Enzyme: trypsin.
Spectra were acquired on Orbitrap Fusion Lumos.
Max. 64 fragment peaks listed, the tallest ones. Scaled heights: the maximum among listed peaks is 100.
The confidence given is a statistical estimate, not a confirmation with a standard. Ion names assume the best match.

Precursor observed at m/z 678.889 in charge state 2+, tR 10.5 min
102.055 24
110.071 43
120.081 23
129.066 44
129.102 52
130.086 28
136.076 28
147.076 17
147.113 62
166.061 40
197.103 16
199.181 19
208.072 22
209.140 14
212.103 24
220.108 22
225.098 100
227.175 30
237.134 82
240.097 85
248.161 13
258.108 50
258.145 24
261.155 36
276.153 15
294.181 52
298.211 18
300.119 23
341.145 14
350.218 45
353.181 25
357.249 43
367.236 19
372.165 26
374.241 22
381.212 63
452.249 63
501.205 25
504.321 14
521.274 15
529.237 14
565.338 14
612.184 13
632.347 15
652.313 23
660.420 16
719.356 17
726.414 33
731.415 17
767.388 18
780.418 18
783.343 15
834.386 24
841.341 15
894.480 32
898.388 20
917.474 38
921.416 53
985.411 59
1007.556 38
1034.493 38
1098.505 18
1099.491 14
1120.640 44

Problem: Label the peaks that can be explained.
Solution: y1 +K (147.113), y3 +PL (357.249), y6 +GSM (632.347), y7 +V (731.415), y8 +Y (894.480), y9 +L (1007.556), y10 +I (1120.640), b2 +VH (237.134), b3 +I (350.218), y1-H2O (129.102), y1-NH3 (130.086), a2 (209.140), imm(H) (110.071), imm(Y) (136.076)

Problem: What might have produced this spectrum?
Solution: VHILYVGSMPLK (confidence 0.99)

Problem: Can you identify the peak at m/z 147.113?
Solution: At m/z 147.113 the ion is y1, which denotes the last residue (K), charge 1+.

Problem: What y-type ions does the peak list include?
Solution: y1, y3, y6, y7, y8, y9 and y10.

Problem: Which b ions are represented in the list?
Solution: b2 and b3.